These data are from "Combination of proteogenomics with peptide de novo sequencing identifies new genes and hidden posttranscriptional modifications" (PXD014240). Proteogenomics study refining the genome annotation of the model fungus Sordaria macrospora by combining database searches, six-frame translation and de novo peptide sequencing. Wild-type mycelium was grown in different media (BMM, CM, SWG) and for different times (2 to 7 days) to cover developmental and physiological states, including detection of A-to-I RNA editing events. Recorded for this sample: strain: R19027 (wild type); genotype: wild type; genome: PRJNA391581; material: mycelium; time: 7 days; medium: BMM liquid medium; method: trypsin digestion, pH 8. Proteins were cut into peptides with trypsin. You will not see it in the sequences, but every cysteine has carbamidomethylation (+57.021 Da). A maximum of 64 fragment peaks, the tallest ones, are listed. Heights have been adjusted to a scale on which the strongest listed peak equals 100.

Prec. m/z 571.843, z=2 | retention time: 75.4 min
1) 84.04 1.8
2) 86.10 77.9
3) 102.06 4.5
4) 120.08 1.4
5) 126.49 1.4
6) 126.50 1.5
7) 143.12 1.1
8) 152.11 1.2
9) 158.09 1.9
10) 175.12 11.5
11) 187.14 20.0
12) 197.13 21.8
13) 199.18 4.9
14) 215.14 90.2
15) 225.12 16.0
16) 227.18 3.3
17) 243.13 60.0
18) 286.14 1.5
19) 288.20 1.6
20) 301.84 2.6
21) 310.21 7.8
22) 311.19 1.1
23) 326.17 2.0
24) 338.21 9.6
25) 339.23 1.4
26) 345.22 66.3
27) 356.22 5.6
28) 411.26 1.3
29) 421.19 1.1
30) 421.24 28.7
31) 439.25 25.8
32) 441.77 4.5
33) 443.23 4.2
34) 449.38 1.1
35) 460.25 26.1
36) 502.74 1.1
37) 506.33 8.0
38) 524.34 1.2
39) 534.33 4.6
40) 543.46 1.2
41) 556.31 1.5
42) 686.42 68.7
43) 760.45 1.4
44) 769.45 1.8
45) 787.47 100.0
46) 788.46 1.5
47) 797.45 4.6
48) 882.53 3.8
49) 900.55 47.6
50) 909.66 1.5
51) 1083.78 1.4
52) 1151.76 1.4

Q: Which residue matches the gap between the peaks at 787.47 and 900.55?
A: Observed 113.08, residue mass 113.08, matched to leucine or isoleucine (L/I).

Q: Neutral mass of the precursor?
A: The calculation (m/z − 1.00728) × 2 returns 1141.671 Da.

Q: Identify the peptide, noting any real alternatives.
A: ELLTIIDGLR (99%)

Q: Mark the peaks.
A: y1+ (175.12), y2+ (288.20), y3+ (345.22), y4+ (460.25), y6+ (686.42), y7+ (787.47), y8+ (900.55), b2+ (243.13), b3+ (356.22), y1-NH3+ (158.09), y4-NH3+ (443.23), y5-NH3+ (556.31), y8-H2O+ (882.53), y8-H2O++ (441.77), b2-H2O+ (225.12), b3-H2O+ (338.21), b4-H2O+ (439.25), a1+ (102.06), a2+ (215.14), internal-LL-CO (199.18), internal-LL (227.18), internal-IDG (286.14), imm E-H2O (84.04), imm L/I (86.10)